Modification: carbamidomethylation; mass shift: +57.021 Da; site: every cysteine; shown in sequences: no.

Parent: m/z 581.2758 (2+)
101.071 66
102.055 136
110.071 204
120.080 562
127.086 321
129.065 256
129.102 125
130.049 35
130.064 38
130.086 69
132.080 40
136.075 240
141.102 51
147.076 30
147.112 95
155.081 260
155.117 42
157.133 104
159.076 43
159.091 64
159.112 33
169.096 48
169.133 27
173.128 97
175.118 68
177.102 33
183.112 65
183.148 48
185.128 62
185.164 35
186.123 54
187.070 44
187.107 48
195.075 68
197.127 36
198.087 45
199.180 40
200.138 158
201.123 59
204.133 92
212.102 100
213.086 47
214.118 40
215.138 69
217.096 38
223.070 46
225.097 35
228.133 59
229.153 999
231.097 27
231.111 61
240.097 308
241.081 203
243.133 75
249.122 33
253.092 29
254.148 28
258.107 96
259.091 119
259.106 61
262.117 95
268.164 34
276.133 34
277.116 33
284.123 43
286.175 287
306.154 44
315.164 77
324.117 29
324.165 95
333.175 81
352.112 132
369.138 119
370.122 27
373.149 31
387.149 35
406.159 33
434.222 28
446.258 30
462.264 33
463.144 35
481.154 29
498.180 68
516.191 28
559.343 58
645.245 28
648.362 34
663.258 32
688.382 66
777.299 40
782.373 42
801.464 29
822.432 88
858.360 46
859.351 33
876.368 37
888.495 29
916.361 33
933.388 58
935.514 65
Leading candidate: EQEEFNVGPL (99%)
PTMs: none
Molecular formula: C51H76N12O19
Mass error: +1.8 ppm
Cleavages seen: 7 of 9
From protein: Small nuclear ribonucleoprotein Sm D2 (bma-snr-4, A0A0H5SL87)
Organism: Brugia malayi
Cleavage: one end was not made by the enzyme
Fragment ions: imm Q (101.071), a1 (102.055), imm F (120.080), y2 (229.153), b2-H2O (240.097), b2-NH3 (241.081), int. VGP (254.148), b2 (258.107), y3-H2O (268.164), y3 (286.175), b3-H2O (369.138), b3-NH3 (370.122), b3 (387.149), int. EEF (406.159), b4-H2O (498.180), b4 (516.191), b5-H2O (645.245), b5 (663.258), b6 (777.299), b7-H2O (858.360), b7 (876.368), b8-NH3 (916.361), b8 (933.388)

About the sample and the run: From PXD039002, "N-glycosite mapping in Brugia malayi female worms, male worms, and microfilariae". Organism: Brugia malayi. Experimental condition: material: microfilariae; time: microfilariae; treatment: PNGase F deglycosylation in 18O water; extract: total tryptic peptides (no enrichment). The digesting enzyme was trypsin. Spectra from Q Exactive, fragmentation method HCD.